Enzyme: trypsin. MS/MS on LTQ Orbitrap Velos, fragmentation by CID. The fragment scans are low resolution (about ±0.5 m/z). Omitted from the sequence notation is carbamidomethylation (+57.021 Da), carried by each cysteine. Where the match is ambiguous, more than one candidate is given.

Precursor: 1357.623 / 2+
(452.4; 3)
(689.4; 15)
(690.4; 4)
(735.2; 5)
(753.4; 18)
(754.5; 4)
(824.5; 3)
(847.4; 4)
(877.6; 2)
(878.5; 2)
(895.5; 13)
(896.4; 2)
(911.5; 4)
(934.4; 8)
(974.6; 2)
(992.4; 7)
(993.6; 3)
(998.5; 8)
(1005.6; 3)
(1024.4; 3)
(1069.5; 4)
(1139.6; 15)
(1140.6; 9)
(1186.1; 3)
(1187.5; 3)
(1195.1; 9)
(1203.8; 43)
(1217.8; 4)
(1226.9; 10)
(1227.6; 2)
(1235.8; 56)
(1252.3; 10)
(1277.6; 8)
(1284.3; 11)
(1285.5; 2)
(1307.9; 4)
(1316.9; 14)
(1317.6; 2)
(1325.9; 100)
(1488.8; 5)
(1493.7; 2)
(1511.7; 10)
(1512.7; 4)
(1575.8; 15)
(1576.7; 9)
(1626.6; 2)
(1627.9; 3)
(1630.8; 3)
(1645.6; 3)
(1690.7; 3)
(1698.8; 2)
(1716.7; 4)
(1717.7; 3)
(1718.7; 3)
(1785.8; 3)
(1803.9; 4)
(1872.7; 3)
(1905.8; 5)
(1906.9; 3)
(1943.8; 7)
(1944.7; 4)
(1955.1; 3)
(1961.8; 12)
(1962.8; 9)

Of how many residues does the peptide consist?
A total of 26 residues.

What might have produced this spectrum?
* FPPPQELSQDSFGSQASSAPSM(ox)TSSK 99%

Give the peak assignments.
y7 (753.4); y8 +A (824.5); y9 +S (911.5); y10 +S (998.5); y11 +A (1069.5); y15 (1488.8); y16 +S (1575.8); y17 +D (1690.7); y19 +SQ (1905.8); y24^2 (1235.8); y25^2 +P (1284.3); b8 (896.4); b10 +QD (1139.6); b17 (1803.9); b19 +SA (1961.8); y24-H2O^2 (1226.9); b16-H2O (1698.8); b17-H2O (1785.8); y7 iso1 (754.5); b10 iso1 (1140.6); y16 iso1 (1576.7); y19 iso1 (1906.9); b19 iso1 (1962.8)

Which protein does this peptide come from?
AT-rich interactive domain-containing protein 1A (Arid1a, A2BH40), residues 598 to 623.

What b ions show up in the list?
b8, b10, b17 and b19.

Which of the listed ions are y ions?
y7, y8, y9, y10, y11, y15, y16, y17, y19, y24 and y25.